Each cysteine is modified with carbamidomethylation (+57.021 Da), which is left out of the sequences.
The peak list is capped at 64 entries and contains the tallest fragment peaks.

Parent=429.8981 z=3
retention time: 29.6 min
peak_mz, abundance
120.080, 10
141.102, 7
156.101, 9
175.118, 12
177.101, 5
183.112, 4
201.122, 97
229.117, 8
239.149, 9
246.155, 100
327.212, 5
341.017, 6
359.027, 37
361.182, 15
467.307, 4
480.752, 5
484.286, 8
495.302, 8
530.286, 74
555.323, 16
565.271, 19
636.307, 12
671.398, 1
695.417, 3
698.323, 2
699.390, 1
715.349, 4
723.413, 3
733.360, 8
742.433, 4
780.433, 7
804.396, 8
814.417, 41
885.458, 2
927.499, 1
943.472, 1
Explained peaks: 175.12 = y1, 246.16 = y2, 361.18 = y3, 565.27 = y5, 636.31 = y6, 733.36 = y7, 804.40 = y8, 480.75 = y9^2+, 530.29 = y10^2+, 229.12 = b2, 484.29 = b4, 555.32 = b5, 723.41 = b7, 780.43 = b8, 927.50 = b9, 715.35 = y7-H2O, 943.47 = y9-NH3, 201.12 = a2, 695.42 = a7, 327.21 = int. VRA, 120.08 = Imm-F
Leading candidate: DIVRAPAGFDAR (99%)
Mods: none
Chemical formula: C56H90N18O17
Explained intensity: 75%
Bond coverage: 10 of 11
Neutral mass: 1286.672 Da

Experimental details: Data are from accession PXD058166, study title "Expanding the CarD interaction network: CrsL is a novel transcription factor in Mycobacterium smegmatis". Sample: Mycolicibacterium smegmatis. Experimental condition: material: cells; genotype: wild type (untagged); time: stationary phase (24 h); medium: Middlebrook 7H9 with 0.2% glycerol and 0.05% Tween 80; extract: anti-FLAG immunoprecipitation eluate. The peptides result from digestion with trypsin. Setup: Orbitrap Fusion Lumos, HCD.